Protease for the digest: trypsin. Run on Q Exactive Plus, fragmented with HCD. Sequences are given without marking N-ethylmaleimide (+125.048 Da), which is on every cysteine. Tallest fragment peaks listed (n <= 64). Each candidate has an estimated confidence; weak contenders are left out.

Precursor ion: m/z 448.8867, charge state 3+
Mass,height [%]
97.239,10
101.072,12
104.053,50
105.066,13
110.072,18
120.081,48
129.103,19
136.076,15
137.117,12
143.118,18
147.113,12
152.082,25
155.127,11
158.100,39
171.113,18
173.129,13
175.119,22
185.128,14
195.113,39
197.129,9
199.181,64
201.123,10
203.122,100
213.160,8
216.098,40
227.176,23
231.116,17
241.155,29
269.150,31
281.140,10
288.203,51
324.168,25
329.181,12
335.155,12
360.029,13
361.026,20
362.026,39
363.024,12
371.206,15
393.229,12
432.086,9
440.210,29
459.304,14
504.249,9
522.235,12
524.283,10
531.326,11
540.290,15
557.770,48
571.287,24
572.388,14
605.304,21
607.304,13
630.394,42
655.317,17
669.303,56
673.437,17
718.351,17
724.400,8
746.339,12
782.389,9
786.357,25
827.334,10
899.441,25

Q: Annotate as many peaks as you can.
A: y1 (175.119) | y2 (288.203) | y4 (540.290) | y5 (655.317) | y6 (786.357) | y7 (899.441) | y9++ (557.770) | y10++ (607.304) | b2 (231.116) | a2 (203.122) | int(SQL) (329.181) | imm. Q (101.072) | imm. M (104.053) | imm. H (110.072)

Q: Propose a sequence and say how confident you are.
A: MVSQLMDHDLR, almost certain

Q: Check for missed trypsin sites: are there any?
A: It has none.

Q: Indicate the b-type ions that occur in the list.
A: b2.

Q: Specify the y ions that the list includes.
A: y1, y2, y4, y5, y6, y7, y9 and y10.

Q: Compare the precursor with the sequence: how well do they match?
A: Calculated m/z 448.8848 implies an error of +4.2 ppm.